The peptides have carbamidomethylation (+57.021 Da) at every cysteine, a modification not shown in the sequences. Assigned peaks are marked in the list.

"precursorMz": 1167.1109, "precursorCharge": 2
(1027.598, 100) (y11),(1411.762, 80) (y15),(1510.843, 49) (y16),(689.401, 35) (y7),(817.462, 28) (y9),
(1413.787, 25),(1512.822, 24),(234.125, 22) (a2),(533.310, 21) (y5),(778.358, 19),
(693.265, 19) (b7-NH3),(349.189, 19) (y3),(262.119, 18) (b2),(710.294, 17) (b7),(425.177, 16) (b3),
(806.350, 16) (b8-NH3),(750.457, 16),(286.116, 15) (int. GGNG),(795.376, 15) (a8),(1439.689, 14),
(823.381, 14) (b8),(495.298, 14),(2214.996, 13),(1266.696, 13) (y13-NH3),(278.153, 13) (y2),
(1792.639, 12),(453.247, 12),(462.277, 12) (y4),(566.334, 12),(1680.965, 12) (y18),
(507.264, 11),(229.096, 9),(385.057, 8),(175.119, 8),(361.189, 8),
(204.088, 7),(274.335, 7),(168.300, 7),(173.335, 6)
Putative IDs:
#1 NFYGGNGIVGAQQPLGAGVALAMK 99%
Modified residues: none
Chemical formula: C104H165N29O30S
Theoretical neutral mass: 2332.1998 Da
Share of listed intensity explained: 70%
Cleavages seen: 13 of 23
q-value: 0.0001
Residues whose order the peaks leave open: N1-F2, G4-N6, G10-Q13, P14-L15, G16-A17, G18-V19, M23-K24

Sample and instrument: The peptides come from proteins digested with trypsin. Peptide fragmentation: HCD.